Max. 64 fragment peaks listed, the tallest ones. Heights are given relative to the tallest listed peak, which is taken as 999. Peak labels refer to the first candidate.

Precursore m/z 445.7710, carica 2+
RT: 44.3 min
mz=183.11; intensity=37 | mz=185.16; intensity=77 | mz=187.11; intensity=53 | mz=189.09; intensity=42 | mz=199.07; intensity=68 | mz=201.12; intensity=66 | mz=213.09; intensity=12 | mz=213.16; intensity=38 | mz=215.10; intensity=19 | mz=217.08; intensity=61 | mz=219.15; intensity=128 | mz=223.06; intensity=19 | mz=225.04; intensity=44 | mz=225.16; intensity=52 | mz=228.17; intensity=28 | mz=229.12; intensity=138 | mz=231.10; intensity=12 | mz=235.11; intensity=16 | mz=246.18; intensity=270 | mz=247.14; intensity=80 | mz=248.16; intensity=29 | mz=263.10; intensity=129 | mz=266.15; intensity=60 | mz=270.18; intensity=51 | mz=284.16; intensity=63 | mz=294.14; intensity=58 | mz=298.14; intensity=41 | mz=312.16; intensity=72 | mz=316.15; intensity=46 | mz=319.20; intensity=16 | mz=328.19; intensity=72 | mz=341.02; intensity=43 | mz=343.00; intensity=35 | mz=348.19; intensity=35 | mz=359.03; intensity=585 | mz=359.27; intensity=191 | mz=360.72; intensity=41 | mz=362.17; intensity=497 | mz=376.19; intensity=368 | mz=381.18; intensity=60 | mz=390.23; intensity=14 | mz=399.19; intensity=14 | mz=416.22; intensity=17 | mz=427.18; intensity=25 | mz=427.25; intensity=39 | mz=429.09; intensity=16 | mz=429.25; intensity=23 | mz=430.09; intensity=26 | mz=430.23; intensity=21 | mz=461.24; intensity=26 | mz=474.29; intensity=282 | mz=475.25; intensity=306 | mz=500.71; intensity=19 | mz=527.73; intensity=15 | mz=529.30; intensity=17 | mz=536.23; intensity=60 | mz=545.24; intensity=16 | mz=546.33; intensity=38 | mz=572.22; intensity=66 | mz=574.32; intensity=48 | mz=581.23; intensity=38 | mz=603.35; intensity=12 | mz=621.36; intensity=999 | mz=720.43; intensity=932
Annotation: 185.16 is int LV-CO, 201.12 is int DL-CO, 213.16 is int LV, 219.15 is int VF-CO, 228.17 is y2-H2O, 229.12 is int DL, 235.11 is int FD-CO, 246.18 is y2, 247.14 is int VF, 263.10 is int FD, 270.18 is b3, 328.19 is int DLV, 359.27 is y3, 360.72 is y6²⁺, 362.17 is int VFD, 376.19 is int FDL, 474.29 is y4, 475.25 is int LVFD, 603.35 is y5-H2O, 621.36 is y5, 720.43 is y6
Putative peptide: GLVFDLVK, 99%
Calculated monoisotopic mass: 889.5273 Da; Cleavages seen: 5 of 7; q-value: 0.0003; Species: Chaetomium thermophilum; Observed mass: 889.527 Da; Stretches of unproven order: G1-L2, V7-K8

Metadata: This sample is of Thermochaetoides thermophila origin. Purified complex I reduced with TCEP, alkylated with IAA, digested on S-Trap, C18 desalted; nanoLC on 50 cm C18 column, 45 min gradient, Orbitrap Fusion Lumos data-dependent HCD. Protease: trypsin. MS/MS on Orbitrap Fusion Lumos, fragmentation by HCD.